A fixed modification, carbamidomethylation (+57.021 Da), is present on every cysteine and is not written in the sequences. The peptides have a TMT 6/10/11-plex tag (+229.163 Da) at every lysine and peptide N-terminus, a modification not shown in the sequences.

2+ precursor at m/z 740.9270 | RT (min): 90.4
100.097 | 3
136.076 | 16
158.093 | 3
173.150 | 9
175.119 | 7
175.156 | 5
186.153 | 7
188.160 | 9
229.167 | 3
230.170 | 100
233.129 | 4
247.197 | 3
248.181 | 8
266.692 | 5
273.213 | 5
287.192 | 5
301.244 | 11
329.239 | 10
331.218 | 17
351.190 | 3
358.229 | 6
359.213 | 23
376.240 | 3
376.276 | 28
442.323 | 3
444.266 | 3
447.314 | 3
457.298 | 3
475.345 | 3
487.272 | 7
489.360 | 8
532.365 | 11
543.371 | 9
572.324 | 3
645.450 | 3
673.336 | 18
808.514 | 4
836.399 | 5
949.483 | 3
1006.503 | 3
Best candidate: EQADYIGVK (secure)
Modifications: only the fixed ones
Elemental formula: C61[13C]8H111N13[15N]2O20
Error: +3.8 ppm
Matched intensity: 63%
Backbone bonds with an ion: 7 of 8
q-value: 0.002
Precursor neutral mass: 1479.839 Da
Cleavage: one end was not made by the enzyme
Peak labels: 136.076 imm Y | 230.170 whole tag | 331.218 a1 | 359.213 b1 | 376.276 y1 | 475.345 y2 | 487.272 b2 | 532.365 y3 | 645.450 y4 | 673.336 b4 | 808.514 y5 | 836.399 b5 | 949.483 b6 | 1006.503 b7

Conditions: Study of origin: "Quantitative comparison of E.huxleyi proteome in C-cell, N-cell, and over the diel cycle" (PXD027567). The sample was obtained from Emiliania huxleyi. Quantitative TMT proteomics of whole-cell Emiliania huxleyi proteome over a 24 hour light/dark cycle, and comparing calcifying C-cells with non-calcifying N-cells. The design samples time points across the diel cycle. Peptides were generated by digestion with trypsin. The peptide ions were fragmented by HCD; the mass spectrometer was Q Exactive HF.